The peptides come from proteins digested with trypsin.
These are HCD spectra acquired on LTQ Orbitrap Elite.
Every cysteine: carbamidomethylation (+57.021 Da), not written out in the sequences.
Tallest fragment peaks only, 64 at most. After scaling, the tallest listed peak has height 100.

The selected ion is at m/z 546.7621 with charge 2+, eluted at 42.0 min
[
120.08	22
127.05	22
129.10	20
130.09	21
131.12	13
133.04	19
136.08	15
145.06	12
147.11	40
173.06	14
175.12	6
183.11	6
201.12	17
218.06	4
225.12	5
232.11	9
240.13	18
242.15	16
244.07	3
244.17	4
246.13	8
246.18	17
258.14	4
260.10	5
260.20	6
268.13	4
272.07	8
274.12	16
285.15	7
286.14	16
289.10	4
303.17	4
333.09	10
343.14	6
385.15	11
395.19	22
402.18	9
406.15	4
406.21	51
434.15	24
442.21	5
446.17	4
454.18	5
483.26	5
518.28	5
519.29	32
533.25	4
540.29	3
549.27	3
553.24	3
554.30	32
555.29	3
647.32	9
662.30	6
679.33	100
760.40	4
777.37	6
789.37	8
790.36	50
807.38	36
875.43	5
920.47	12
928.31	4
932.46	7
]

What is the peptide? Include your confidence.
GDLQCLCVK
How sure: 0.99

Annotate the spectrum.
147.11 y1 +K | 246.18 y2 +V | 406.21 y3 +C | 519.29 y4 +L | 679.33 y5 +C | 807.38 y6 +Q | 920.47 y7 +L | 173.06 b2 +GD | 286.14 b3 +L | 129.10 y1-H2O | 130.09 y1-NH3 | 662.30 y5-NH3 | 790.36 y6-NH3 | 268.13 b3-H2O | 145.06 a2 | 258.14 a3 | 232.11 int(CV-CO) | 242.15 int(LQ) | 246.13 int(CL-CO) | 260.10 int(CV) | 274.12 int(CL) | 289.10 int(QC) | 402.18 int(LQC) | 434.15 int(CLC) | 133.04 imm. C(cam)

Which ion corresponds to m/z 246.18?
m/z 246.18, ion y2, the last 2 residues (VK), charge 1+.

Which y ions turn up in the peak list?
y1, y2, y3, y4, y5, y6 and y7.

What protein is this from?
Platelet factor 4 variant (PF4V1, P10720), residues 40 to 48 (shared; other genes: 1).